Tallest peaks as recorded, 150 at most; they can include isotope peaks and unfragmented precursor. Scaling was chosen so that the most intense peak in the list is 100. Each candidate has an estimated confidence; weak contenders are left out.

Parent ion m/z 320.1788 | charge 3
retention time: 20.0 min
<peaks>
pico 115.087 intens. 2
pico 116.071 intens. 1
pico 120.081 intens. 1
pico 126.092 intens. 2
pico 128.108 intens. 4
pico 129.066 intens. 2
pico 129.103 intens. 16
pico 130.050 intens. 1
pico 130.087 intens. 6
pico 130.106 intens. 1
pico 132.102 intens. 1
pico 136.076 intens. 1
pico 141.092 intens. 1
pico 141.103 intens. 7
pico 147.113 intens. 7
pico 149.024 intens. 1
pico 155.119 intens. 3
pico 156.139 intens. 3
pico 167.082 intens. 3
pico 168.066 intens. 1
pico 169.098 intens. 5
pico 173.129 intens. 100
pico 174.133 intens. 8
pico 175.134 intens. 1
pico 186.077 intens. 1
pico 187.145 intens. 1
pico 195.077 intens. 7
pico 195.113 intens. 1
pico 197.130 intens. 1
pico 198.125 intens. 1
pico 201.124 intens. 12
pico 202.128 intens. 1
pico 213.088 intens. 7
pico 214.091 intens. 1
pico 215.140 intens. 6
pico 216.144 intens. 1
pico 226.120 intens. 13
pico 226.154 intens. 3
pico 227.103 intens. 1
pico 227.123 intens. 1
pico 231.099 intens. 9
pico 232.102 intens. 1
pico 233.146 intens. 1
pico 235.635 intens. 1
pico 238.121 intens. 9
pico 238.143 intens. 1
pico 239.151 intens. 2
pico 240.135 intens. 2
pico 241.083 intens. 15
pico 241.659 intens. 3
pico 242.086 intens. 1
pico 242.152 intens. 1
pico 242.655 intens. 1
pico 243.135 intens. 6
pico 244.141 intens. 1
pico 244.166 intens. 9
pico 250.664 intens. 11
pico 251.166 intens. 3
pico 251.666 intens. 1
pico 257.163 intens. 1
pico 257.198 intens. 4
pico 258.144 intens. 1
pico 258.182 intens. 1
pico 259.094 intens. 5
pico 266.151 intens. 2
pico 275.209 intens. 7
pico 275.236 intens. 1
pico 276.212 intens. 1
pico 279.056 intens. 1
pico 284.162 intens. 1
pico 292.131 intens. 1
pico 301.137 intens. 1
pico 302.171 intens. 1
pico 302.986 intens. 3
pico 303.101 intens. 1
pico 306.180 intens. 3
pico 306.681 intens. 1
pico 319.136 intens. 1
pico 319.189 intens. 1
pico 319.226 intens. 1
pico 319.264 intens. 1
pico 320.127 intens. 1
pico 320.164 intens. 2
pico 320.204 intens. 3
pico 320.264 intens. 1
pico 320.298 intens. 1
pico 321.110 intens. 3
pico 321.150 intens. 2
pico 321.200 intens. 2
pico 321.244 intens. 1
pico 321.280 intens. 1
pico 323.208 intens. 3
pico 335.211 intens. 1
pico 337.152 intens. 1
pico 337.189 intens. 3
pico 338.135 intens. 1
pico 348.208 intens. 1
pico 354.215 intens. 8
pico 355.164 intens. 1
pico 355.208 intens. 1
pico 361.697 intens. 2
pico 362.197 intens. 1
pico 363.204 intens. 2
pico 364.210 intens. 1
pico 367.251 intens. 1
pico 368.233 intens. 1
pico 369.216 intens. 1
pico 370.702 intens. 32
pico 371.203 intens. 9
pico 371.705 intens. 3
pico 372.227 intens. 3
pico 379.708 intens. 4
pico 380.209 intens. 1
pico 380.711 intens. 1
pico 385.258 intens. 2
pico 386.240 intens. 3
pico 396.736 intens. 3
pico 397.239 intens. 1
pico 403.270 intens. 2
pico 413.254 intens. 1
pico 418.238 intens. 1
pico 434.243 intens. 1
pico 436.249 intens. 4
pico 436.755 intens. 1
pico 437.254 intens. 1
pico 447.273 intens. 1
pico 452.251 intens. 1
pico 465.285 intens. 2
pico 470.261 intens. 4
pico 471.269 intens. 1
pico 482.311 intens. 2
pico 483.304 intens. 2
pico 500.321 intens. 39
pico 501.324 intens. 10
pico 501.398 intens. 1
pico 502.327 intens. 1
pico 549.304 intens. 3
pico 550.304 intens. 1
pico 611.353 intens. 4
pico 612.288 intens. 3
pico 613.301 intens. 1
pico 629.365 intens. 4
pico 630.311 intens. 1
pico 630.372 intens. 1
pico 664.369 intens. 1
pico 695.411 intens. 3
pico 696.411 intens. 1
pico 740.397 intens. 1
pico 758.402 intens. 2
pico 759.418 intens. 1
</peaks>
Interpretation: SLEEPQKK, 99%
Modified residues: none; Calculated mass: 957.5131 Da; Precursor error: +1.5 ppm; Backbone bonds with an ion: 7 of 7; Organism: Homo sapiens; Measured neutral mass: 957.515 Da
Peak annotations:
173.129	a2
500.321	y4
370.702	y6-H2O++
129.103	y1-H2O
241.083	EE-H2O internal
226.120	PQ internal
201.124	b2
250.664	y4++
501.324	y4 isotope
371.203	y6-H2O++ isotope
231.099	EE-CO internal
354.215	PQK internal
174.133	a2 isotope
275.209	y2
147.113	y1
215.140	LE-CO internal
243.135	LE internal
130.087	y1-NH3
259.094	EE internal
436.249	y7++
629.365	y5
611.353	y5-H2O
379.708	y6++
257.198	y2-H2O
371.705	y6-H2O++ 2nd isotope
306.180	y5-H2O++
251.166	y4++ isotope
386.240	y3-NH3
403.270	y3
758.402	y6
385.258	y3-H2O
482.311	y4-H2O
242.152	y4-NH3++
227.103	EP internal
380.209	y6++ isotope
337.152	EPQ-H2O internal
502.327	y4 2nd isotope
242.086	EE-H2O internal isotope
202.128	b2 isotope
227.123	PQ internal isotope
257.163	QK internal
276.212	y2 isotope
244.141	LE internal isotope
232.102	EE-CO internal isotope
306.681	y5-H2O++ isotope
198.125	PQ-CO internal
130.106	y1-H2O isotope
175.134	a2 2nd isotope
216.144	LE-CO internal isotope
630.372	y5 isotope
355.164	EPQ internal
258.182	y2-NH3
302.171	a3
380.711	y6++ 2nd isotope
740.397	y6-H2O
242.655	y4-NH3++ isotope
251.666	y4++ 2nd isotope

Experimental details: organism=Homo sapiens. The data were collected using HCD fragmentation.